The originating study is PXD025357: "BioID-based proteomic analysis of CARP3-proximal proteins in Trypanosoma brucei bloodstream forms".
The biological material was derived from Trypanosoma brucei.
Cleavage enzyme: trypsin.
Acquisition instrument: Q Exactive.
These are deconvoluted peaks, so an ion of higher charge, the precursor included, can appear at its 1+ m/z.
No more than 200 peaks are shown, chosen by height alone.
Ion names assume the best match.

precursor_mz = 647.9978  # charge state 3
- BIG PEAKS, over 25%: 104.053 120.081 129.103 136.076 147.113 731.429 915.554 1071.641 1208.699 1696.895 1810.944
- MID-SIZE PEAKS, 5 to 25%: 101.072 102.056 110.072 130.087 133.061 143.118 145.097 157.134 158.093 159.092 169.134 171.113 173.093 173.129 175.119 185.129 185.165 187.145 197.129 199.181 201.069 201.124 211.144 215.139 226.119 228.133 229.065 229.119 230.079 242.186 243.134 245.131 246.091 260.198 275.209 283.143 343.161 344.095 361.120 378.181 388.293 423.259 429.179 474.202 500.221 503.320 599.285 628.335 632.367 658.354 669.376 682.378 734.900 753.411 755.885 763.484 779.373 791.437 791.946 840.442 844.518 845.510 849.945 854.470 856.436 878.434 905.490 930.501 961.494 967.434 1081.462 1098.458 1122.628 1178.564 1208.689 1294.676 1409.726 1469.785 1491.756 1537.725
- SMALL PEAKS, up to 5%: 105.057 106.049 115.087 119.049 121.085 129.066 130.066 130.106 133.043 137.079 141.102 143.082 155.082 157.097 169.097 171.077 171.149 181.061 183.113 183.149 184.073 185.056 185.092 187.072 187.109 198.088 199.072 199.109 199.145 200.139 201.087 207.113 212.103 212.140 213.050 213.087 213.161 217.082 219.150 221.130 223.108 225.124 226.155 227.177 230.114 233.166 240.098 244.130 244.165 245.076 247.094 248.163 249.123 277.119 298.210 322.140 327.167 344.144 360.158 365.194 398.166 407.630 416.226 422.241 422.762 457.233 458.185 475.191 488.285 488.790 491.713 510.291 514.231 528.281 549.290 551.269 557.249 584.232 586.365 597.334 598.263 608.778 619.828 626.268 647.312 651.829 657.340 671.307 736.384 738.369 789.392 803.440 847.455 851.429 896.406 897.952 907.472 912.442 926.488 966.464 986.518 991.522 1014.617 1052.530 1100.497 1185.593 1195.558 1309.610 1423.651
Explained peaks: immonium E at 102.056, immonium M at 104.053, immonium M isotope at 105.057, immonium H at 110.072, y1-H2O at 129.103, y1-NH3 at 130.087, y1-H2O isotope at 130.106, internal VA-CO at 143.118, y1 at 147.113, internal GV at 157.097, internal AL-CO at 157.134, internal VA at 171.113, internal AL at 185.129, internal LV-CO at 185.165, internal DL-CO at 201.124, internal LV at 213.161, internal ED-CO at 217.082, internal GVA at 228.133, b2-NH3 at 229.065, internal DL at 229.119, internal ND at 230.079, internal LK at 242.186, internal ED at 245.076, internal LM at 245.131, b2 at 246.091, b2 isotope at 247.094, y2 at 275.209, internal NDL at 343.161, b3-NH3 at 344.095, internal VED at 344.144, internal DLM at 360.158, b3 at 361.120, internal HGVA at 365.194, y3 at 388.293, y7^2 at 422.762, internal LVED at 457.233, b4 at 474.202, y4 at 503.320, y5 at 632.367, y12^2 at 669.376, y6 at 731.429, y13^2 at 734.900, y14^2 at 791.437, y15-NH3^2 at 840.442, y7 at 844.518, y8 at 915.554, y9 at 1014.617, y10 at 1071.641, b10 at 1098.458, y11 at 1208.699, y15 at 1696.895, y16 at 1810.944
Candidate sequences:
  MNDLMEHGVALVEDLKK (confidence 99%)
Formula: C83H140N22O27S2
Calculated monoisotopic mass: 1940.9700 Da
Matched intensity: 50%
Backbone bonds with an ion: 16 of 16
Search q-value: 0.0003
Source protein: Syntaxin binding protein 1, putative (Tb09.160.0780, Q38FW1)
Location: 57-73
Observed mass: 1940.972 Da
Residues whose order the peaks leave open: none